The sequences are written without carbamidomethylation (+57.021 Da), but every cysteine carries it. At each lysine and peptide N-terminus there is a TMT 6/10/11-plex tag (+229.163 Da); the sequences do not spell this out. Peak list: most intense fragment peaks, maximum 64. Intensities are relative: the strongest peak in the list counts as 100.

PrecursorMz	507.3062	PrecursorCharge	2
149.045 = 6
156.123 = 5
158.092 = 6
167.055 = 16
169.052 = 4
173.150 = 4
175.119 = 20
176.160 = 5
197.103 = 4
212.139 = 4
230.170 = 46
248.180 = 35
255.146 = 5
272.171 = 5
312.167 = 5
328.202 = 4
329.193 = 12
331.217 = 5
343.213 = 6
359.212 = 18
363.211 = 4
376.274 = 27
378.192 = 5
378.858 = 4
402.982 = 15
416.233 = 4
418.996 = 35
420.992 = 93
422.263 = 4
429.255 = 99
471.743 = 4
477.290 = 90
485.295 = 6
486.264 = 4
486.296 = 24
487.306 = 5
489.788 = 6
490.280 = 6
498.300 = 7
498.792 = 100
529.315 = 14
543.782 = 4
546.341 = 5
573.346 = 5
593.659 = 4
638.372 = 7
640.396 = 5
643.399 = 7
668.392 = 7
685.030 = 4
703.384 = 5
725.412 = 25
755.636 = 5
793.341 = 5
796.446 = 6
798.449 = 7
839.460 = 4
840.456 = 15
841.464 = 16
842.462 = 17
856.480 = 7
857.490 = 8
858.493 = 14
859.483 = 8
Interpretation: EGLRGPR [98%]
PTMs: only the fixed ones
Formula: C40[13C]4H77N14[15N]O12
Calculated mass: 1012.5981 Da
Precursor error: -0.2 ppm
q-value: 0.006
Protein match: Collagen alpha-2(I) chain (COL1A2, P08123)
Observed mass: 1012.598 Da
Matched peaks:
149.045 = 6 ?
156.123 = 5 ?
158.092 = 6 y1-NH3
167.055 = 16 ?
169.052 = 4 ?
173.150 = 4 ?
175.119 = 20 y1
176.160 = 5 ?
197.103 = 4 ?
212.139 = 4 ?
230.170 = 46 whole tag
248.180 = 35 ?
255.146 = 5 y2-NH3
272.171 = 5 y2
312.167 = 5 y3-NH3
328.202 = 4 y6++
329.193 = 12 y3
331.217 = 5 a1
343.213 = 6 b4++
359.212 = 18 b1
363.211 = 4 b5-NH3++
376.274 = 27 ?
378.192 = 5 ?
378.858 = 4 ?
402.982 = 15 ?
416.233 = 4 b2
418.996 = 35 ?
420.992 = 93 ?
422.263 = 4 ?
429.255 = 99 ?
471.743 = 4 ?
477.290 = 90 ?
485.295 = 6 y4
486.264 = 4 ?
486.296 = 24 ?
487.306 = 5 ?
489.788 = 6 ?
490.280 = 6 ?
498.300 = 7 parent-H2O++
498.792 = 100 parent-NH3++
529.315 = 14 b3
543.782 = 4 ?
546.341 = 5 ?
573.346 = 5 ?
593.659 = 4 ?
638.372 = 7 y6-NH3
640.396 = 5 ?
643.399 = 7 ?
668.392 = 7 b4-NH3
685.030 = 4 ?
703.384 = 5 ?
725.412 = 25 b5-NH3
755.636 = 5 ?
793.341 = 5 ?
796.446 = 6 ?
798.449 = 7 ?
839.460 = 4 ?
840.456 = 15 ?
841.464 = 16 ?
842.462 = 17 ?
856.480 = 7 ?
857.490 = 8 ?
858.493 = 14 ?
859.483 = 8 ?

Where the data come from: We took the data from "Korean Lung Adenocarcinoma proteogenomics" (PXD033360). organism=Homo sapiens. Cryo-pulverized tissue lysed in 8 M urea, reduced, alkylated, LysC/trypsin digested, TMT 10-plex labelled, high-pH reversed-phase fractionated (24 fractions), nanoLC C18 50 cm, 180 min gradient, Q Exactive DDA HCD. Conditions of this sample: material: lung tissue; clinical group: never-smoker lung adenocarcinoma without EGFR or ALK alteration; extract: tryptic peptides, high-pH reversed-phase fraction, global proteome; fraction: 7. enzyme=trypsin. Run on Q Exactive, fragmented with HCD.